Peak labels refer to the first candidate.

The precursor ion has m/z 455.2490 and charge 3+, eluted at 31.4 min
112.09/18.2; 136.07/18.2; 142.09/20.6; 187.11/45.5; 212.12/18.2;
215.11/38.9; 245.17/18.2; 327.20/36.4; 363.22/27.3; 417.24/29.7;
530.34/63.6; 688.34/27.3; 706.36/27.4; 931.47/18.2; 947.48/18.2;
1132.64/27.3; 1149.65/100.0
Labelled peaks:
187.11 a2
215.11 b2
417.24 y3
530.34 y4
688.34 b6-H2O
706.36 b6
947.48 b8
1132.64 y9-NH3
1149.65 y9
Proposed peptide: DVARYTQLIER [strong, 90%]
PTMs: none
Chemical formula: C59H98N18O19
Matched intensity: 68%
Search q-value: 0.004
Protein match: Small ribosomal subunit protein uS15 (rpsO, P0ADZ4)
Location: 74-84
Observed mass: 1362.725 Da
Residues the ladder does not order: D1-V2, A3-T6, I9-R11

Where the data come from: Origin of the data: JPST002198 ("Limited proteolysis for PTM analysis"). The protease here was trypsin. Instrument used: TripleTOF 5600.